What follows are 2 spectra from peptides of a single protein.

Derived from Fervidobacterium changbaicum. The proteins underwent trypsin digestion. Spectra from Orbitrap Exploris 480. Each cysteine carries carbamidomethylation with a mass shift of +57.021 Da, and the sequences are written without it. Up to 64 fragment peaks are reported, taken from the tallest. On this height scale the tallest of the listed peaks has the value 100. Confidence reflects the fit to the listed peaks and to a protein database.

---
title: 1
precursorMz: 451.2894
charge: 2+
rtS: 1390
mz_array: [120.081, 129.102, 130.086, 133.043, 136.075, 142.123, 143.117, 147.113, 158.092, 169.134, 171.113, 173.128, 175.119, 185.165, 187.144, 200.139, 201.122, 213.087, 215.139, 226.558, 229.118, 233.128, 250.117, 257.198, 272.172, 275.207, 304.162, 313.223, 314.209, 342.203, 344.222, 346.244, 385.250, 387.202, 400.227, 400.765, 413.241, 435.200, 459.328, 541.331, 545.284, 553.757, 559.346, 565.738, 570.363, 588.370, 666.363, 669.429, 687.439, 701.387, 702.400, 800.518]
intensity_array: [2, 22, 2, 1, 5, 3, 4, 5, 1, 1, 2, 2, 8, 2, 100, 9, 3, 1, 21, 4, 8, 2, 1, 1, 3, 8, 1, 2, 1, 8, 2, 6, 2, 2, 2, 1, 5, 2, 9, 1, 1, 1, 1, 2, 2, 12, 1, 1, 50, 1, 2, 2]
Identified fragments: 147.113 = y1 +K, 275.207 = y2 +K, 346.244 = y3 +A, 459.328 = y4 +L, 588.370 = y5 +E, 687.439 = y6 +V, 344.222 = y6²⁺, 800.518 = y7 +I, 400.765 = y7²⁺, 215.139 = b2 +TI, 314.209 = b3 +V, 129.102 = y1-H2O, 130.086 = y1-NH3, 257.198 = y2-H2O, 570.363 = y5-H2O, 669.429 = y6-H2O, 187.144 = a2, 200.139 = internal-AK, 201.122 = internal-VE-CO, 229.118 = internal-VE, 313.223 = internal-LAK, 342.203 = internal-IVE, 413.241 = internal-VELA
ID: TIVELAKK
Conf.: confident
Other possibilities: -

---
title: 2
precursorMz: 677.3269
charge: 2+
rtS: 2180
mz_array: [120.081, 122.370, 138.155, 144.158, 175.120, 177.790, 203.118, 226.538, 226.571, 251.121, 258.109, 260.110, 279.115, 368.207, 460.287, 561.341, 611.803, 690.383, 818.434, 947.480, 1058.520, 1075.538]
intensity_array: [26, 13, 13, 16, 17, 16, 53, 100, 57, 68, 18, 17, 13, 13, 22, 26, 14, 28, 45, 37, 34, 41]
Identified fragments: 175.120 = y1 +R, 460.287 = y4 +TIA, 561.341 = y5 +T, 690.383 = y6 +E, 818.434 = y7 +Q, 947.480 = y8 +E, 1075.538 = y9 +Q, 279.115 = b2 +FM, 1058.520 = y9-NH3, 251.121 = a2, 258.109 = internal-QE, 120.081 = immonium F
ID: FMQEQETTIAR
Conf.: confident
Other possibilities: -

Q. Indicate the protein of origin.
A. DUF3798 domain-containing protein (CBS1_05965, A0ABX5QSL4).

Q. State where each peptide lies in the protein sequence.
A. FMQEQETTIAR (62-72), TIVELAKK (140-147).

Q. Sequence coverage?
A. The protein has 371 residues and they cover 19 of them (5%).